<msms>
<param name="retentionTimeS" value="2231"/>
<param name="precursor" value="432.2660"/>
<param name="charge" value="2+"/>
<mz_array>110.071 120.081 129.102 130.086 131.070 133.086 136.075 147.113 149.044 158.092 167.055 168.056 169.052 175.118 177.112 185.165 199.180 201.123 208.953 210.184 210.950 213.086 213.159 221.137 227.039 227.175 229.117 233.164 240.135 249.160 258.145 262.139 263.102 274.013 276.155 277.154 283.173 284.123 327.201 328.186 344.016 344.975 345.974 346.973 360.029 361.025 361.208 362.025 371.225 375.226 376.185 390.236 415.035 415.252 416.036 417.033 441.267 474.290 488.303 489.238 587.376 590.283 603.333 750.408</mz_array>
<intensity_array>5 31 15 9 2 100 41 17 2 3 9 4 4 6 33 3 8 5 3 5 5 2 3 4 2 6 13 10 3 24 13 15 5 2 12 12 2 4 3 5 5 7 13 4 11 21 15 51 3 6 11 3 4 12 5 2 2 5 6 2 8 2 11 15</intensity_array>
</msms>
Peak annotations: 129.102 = y1-H2O | 130.086 = y1-NH3 | 136.075 = Imm-Y | 147.113 = y1 | 249.160 = a2 | 262.139 = y2 | 277.154 = b2 | 328.186 = internal IVD | 361.208 = y3 | 390.236 = b3 | 441.267 = internal LIVD | 474.290 = y4 | 587.376 = y5
Likeliest peptide: LYLIVDK (confidence 0.98)
Chemical formula: C42H70N8O11 | Calculated mass: 862.5164 Da | Error: +1.2 ppm | Observed mass: 862.517 Da | Order not fixed by the main ion series: L1-Y2

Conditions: Protease: trypsin. The instrument was Q Exactive, and the fragmentation method was HCD.